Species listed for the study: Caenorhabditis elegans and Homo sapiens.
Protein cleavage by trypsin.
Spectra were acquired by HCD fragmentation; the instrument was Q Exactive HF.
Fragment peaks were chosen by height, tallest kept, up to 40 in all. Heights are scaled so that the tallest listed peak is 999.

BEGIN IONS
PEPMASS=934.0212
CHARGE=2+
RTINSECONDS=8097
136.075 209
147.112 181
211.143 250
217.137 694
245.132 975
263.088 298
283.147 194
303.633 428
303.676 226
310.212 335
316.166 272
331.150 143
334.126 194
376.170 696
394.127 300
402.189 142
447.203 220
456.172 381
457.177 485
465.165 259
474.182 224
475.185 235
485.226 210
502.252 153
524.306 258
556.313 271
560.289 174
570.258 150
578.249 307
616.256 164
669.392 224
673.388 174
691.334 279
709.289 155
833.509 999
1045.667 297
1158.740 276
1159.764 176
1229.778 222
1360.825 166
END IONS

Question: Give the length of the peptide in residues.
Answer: A total of 16 residues.

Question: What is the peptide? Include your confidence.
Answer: {"MLMMMALLVPLVYTIK": "99%"}

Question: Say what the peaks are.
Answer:
| m/z | ion |
|---|---|
| 147.112 | y1 |
| 524.306 | y4 |
| 833.509 | y7 |
| 1045.667 | y9 |
| 1158.740 | y10 |
| 1229.778 | y11 |
| 1360.825 | y12 |
| 245.132 | b2 |
| 376.170 | b3 |
| 709.289 | b6 |
| 217.137 | a2 |
| 211.143 | int. PL |
| 263.088 | int. MM |
| 310.212 | int. LVP |
| 316.166 | int. MAL |
| 334.126 | int. MMA |
| 394.127 | int. MMM |
| 465.165 | int. MMMA |
| 136.075 | immonium Y |

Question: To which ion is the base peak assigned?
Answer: The peak at m/z 833.509 is assigned to y7, which represents the last 7 residues (PLVYTIK), charge 1+.

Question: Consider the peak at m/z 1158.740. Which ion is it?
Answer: The ion y10 accounts for m/z 1158.740: the last 10 residues (LLVPLVYTIK), charge 1+.

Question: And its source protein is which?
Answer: Cytochrome c1, heme protein, mitochondrial (CYC1, P08574, Homo sapiens), residues 292 to 307.

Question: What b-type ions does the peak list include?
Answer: b2, b3 and b6.